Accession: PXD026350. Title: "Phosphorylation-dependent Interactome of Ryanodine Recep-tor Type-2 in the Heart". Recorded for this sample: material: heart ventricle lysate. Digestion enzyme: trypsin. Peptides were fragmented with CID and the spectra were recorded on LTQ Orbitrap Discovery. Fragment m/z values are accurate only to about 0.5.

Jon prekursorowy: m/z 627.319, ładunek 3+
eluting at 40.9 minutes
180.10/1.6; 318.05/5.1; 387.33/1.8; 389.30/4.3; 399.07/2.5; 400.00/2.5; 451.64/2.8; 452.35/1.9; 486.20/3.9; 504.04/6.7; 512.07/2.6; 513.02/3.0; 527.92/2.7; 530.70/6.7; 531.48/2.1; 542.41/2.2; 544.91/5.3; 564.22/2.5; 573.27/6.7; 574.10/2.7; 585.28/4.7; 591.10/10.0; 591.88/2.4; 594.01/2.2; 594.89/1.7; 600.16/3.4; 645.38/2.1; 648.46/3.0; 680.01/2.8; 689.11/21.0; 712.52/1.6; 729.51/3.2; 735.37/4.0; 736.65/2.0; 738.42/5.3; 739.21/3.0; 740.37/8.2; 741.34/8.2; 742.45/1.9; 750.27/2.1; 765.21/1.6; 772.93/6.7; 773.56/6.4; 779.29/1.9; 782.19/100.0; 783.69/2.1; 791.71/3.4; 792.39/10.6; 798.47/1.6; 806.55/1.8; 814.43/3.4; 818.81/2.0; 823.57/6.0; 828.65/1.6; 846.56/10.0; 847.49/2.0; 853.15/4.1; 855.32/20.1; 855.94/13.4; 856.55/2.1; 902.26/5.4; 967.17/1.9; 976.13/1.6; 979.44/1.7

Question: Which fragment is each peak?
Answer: 318.05 is b2 | 389.30 is y3 | 591.10 is y5 | 645.38 is b11^2+ | 689.11 is y12^2+ or b12^2+ | 735.37 is y7 | 738.42 is y13^2+ | 782.19 is y14^2+ | 792.39 is y8 | 846.56 is y15-H2O^2+ | 855.32 is y15^2+ | 902.26 is b7

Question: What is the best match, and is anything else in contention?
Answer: [Carbamidomethyl]-IM[Oxidation]SVIREWGSGSDTLR [0.85]; else another sequence or form [0.15]

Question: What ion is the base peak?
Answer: At m/z 782.19: y14^2+, corresponding to the last 14 residues (SVIREWGSGSDTLR), charge 2+.

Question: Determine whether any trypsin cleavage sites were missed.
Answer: 1 skipped, after R6.